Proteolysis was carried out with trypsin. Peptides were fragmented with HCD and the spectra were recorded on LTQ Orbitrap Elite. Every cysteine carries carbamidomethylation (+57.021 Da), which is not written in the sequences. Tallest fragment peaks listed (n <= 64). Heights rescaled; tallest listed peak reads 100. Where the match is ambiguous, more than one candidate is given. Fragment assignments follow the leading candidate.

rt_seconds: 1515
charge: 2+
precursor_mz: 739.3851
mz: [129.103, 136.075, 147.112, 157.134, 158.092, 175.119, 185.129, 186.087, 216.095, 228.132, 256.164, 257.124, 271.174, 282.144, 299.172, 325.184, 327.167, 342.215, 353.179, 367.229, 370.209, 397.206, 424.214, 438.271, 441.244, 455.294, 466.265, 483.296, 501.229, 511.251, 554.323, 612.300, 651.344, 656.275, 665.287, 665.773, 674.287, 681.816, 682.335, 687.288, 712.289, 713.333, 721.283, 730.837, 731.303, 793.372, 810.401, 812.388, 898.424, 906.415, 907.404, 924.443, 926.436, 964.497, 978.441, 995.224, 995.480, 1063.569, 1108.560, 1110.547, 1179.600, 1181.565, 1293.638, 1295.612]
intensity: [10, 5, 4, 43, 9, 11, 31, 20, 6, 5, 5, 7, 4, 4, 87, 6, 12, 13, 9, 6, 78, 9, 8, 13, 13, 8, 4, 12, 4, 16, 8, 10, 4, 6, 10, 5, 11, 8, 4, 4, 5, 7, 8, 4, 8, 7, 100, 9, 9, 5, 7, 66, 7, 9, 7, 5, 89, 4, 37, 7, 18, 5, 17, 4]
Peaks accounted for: 129.103 y1-H2O | 136.075 imm. Y | 147.112 y1 | 157.134 a2 | 158.092 int NA-CO | 185.129 b2 | 186.087 int NA | 228.132 int IN | 256.164 int ALA | 271.174 a3 | 282.144 b3-NH3 | 299.172 b3 | 342.215 a4 | 353.179 b4-NH3 | 370.209 b4 | 397.206 y3 | 455.294 a5 | 466.265 b5-NH3 | 483.296 b5 | 501.229 int PTTNS | 511.251 y4 | 554.323 b6 | 612.300 y5 | 651.344 b7-NH3 | 793.372 y7-NH3 | 810.401 y7 | 907.404 y8-NH3 | 924.443 y8 | 978.441 y9-NH3 | 995.480 y9 | 1063.569 b11-H2O | 1108.560 y10 | 1179.600 y11 | 1293.638 y12
Interpretation: AINALANPTTNSYK, 0.99
Molecular formula: C64H104N18O22
Calculated mass: 1476.7573 Da
Error: -1.1 ppm
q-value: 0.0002
Neutral mass: 1476.756 Da
Stretches of unproven order: A1-I2, P8-T9, S12-Y13